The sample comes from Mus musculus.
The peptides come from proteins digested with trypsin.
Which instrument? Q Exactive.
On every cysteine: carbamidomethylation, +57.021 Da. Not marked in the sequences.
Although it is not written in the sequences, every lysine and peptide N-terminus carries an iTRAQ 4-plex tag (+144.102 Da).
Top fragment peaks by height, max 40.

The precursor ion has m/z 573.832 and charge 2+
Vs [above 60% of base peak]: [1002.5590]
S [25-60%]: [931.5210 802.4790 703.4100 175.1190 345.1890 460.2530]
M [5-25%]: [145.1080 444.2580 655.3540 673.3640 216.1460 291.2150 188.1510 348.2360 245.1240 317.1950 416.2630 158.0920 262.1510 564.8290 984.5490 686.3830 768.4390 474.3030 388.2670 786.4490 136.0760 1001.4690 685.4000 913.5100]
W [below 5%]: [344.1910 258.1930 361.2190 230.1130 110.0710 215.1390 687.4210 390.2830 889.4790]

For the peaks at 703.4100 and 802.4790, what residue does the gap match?
The gap equals 99.0690 and corresponds to valine (V), which has a residue mass of 99.0684.

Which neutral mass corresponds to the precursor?
Taking the proton mass 1.00728 off the m/z and then multiplying by 2 gives 1145.649 Da.

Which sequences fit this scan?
{"AEVQTLVSR": "99%"}

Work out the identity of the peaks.
y1+ (175.1190), y2+ (262.1510), y3+ (361.2190), y4+ (474.3030), y6+ (703.4100), y7+ (802.4790), y8+ (931.5210), b1+ (216.1460), b2+ (345.1890), b3+ (444.2580), b5+ (673.3640), b6+ (786.4490), y1-NH3+ (158.0920), y2-NH3+ (245.1240), y3-NH3+ (344.1910), y6-H2O+ (685.4000), y6-NH3+ (686.3830), y8-H2O+ (913.5100), b5-H2O+ (655.3540), b6-H2O+ (768.4390), a1+ (188.1510), a2+ (317.1950), a3+ (416.2630), precursor-H2O++ (564.8290), internal-TL (215.1390), internal-QT (230.1130), intact tag (145.1080)